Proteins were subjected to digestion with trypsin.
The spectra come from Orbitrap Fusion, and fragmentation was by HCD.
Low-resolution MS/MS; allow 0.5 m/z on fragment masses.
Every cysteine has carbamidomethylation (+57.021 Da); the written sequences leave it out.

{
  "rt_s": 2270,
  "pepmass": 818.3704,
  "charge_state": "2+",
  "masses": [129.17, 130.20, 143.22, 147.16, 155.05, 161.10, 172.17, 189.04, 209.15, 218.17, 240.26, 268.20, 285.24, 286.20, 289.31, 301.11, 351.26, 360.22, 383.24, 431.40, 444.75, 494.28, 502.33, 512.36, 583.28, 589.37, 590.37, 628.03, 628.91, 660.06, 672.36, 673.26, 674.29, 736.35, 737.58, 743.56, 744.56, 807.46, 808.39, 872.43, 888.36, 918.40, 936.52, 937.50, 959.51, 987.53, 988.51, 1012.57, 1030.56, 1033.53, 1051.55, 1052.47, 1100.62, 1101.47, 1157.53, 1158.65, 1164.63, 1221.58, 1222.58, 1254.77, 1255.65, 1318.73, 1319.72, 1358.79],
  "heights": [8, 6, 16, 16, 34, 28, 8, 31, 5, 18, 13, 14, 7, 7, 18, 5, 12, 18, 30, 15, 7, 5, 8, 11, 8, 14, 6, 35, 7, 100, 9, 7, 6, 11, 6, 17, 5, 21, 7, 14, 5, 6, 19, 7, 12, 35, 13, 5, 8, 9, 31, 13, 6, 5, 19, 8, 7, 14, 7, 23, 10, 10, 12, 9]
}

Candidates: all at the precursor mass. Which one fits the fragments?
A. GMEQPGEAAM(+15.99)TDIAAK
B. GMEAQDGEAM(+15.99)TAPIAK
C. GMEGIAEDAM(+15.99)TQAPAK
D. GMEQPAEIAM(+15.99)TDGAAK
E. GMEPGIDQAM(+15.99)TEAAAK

E: GMEPGIDQAM(+15.99)TEAAAK. The b and y ion matches total 6 for A, 6 for B, 5 for C, 7 for D and 15 for E.

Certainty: very strong
Annotation: 129.17 y1-H2O | 147.16 y1 | 161.10 a2 | 189.04 b2 | 218.17 y2 | 289.31 y3 | 301.11 b3-NH3 | 360.22 y4 | 583.28 y11 2+ | 590.37 y6 | 660.06 y13 2+ | 672.36 a7 | 918.40 y9-H2O | 936.52 y9 | 937.50 y9 13C | 1033.53 y10-H2O | 1051.55 y10 | 1052.47 y10 13C | 1164.63 y11 | 1221.58 y12 | 1222.58 y12 13C | 1318.73 y13